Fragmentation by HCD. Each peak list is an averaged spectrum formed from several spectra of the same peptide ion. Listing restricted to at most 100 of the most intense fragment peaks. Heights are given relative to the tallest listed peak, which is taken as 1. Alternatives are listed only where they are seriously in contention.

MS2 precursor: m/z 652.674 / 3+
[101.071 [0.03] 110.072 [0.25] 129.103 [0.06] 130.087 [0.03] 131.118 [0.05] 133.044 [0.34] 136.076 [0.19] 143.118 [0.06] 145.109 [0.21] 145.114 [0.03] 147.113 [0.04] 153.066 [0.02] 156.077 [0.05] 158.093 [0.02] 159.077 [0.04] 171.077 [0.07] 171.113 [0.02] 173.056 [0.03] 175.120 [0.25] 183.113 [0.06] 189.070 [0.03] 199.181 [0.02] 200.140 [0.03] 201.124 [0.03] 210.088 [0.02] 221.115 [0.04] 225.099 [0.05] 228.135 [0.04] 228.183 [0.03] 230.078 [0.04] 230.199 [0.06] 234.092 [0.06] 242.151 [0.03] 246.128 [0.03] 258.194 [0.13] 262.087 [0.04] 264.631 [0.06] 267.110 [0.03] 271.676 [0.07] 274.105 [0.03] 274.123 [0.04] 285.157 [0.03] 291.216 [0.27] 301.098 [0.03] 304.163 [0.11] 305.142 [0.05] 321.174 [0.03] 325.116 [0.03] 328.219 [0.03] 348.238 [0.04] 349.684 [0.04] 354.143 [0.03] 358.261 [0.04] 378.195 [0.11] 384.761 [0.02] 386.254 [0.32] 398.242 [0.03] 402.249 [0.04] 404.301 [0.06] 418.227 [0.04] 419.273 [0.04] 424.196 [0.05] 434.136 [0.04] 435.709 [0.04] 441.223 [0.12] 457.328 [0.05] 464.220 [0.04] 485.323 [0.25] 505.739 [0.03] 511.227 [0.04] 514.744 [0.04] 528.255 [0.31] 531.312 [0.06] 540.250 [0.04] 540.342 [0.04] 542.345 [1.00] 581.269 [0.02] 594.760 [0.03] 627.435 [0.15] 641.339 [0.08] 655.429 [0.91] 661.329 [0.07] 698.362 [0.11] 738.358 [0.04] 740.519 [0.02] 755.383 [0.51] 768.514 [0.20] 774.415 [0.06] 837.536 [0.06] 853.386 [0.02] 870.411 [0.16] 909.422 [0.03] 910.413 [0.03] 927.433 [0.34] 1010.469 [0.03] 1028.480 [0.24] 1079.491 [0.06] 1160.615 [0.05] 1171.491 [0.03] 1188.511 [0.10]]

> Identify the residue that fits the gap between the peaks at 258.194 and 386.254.
The match is glutamine (Q): gap 128.060, residue mass 128.059.

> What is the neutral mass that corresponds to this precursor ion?
Taking the proton mass 1.00728 off the m/z and then multiplying by 3 gives 1955.000 Da.

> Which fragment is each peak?
175.120 = y1 +R | 304.163 = y2 +E | 441.223 = y3 +H | 221.115 = y3++ | 528.255 = y4 +S | 264.631 = y4++ | 641.339 = y5 +L | 321.174 = y5++ | 698.362 = y6 +G | 349.684 = y6++ | 755.383 = y7 +G | 378.195 = y7++ | 870.411 = y8 +D | 435.709 = y8++ | 927.433 = y9 +G | 464.220 = y9++ | 1028.480 = y10 +T | 514.744 = y10++ | 1188.511 = y11 +C[Carbamidomethyl] | 594.760 = y11++ | 258.194 = b1 +[iTRAQ4plex]-I | 386.254 = b2 +Q | 485.323 = b3 +V | 542.345 = b4 +G | 655.429 = b5 +L | 768.514 = b6 +L | 158.093 = y1-NH3 | 424.196 = y3-NH3 | 511.227 = y4-NH3 | 738.358 = y7-NH3 | 853.386 = y8-NH3 | 909.422 = y9-H2O | 910.413 = y9-NH3 | 1010.469 = y10-H2O | 505.739 = y10-H2O++ | 1171.491 = y11-NH3 | 230.199 = a1 | 358.261 = a2 | 457.328 = a3 | 627.435 = a5 | 740.519 = a6 | 143.118 = GL-CO internal | 159.077 = TG internal | 171.113 = GL internal | 173.056 = GD internal | 183.113 = LS-H2O internal | 200.140 = QV-CO internal | 201.124 = LS internal | 225.099 = SH internal | 228.135 = QV internal | 230.078 = GDG internal | 234.092 = C[Carbamidomethyl]T-CO internal | 246.128 = LC[Carbamidomethyl]-CO internal | 262.087 = C[Carbamidomethyl]T internal | 267.110 = HE internal | 274.105 = TGD internal | 274.123 = LC[Carbamidomethyl] internal | 285.157 = QVG internal | 354.143 = SHE internal | 398.242 = QVGL internal | 434.136 = C[Carbamidomethyl]TGD internal | 101.071 = Q immonium | 110.072 = H immonium | 133.044 = C(cam) immonium | 145.109 = tag ion

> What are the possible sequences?
[iTRAQ4plex]-IQVGLLC[Carbamidomethyl]TGDGGLSHER - 99%